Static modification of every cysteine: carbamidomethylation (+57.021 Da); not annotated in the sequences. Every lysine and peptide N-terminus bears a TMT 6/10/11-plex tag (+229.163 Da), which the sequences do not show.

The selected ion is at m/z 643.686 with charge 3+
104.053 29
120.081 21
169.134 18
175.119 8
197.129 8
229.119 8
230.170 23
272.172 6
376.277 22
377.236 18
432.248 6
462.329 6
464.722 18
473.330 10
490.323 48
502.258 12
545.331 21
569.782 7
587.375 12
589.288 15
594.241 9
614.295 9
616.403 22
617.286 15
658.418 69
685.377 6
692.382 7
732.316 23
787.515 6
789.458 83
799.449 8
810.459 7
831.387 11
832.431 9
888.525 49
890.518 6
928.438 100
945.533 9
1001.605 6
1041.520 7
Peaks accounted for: 104.053 [immonium M], 169.134 [int PV-CO], 175.119 [y1], 197.129 [int PV], 230.170 [whole tag], 272.172 [y2], 432.248 [b2], 464.722 [y8^2], 502.258 [y4], 545.331 [b3], 617.286 [y5], 658.418 [b4], 732.316 [y6], 789.458 [b5], 831.387 [y7], 888.525 [b6], 928.438 [y8], 1001.605 [b7], 1041.520 [y9]
Call: MALIMVIPVDDETPR
Estimated confidence: 99%
PTMs: only the fixed ones; Calculated monoisotopic mass: 1928.0314 Da; Backbone bonds with an ion: 12 of 14; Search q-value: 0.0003; Observed mass: 1928.036 Da; Order not fixed by the main ion series: M1-A2, E12-T13

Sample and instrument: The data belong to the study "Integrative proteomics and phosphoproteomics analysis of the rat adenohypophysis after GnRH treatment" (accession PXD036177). The biological material was derived from Rattus norvegicus. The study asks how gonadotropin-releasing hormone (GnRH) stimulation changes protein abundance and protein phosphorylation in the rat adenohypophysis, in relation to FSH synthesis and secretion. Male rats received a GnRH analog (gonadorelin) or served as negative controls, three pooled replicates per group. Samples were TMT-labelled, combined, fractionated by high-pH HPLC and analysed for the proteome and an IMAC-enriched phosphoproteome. Conditions of this sample: material: adenohypophysis; multiplexed conditions: negative control and GnRH (gonadorelin) treated. Proteolysis was carried out with trypsin. Instrument: Q Exactive HF, HCD.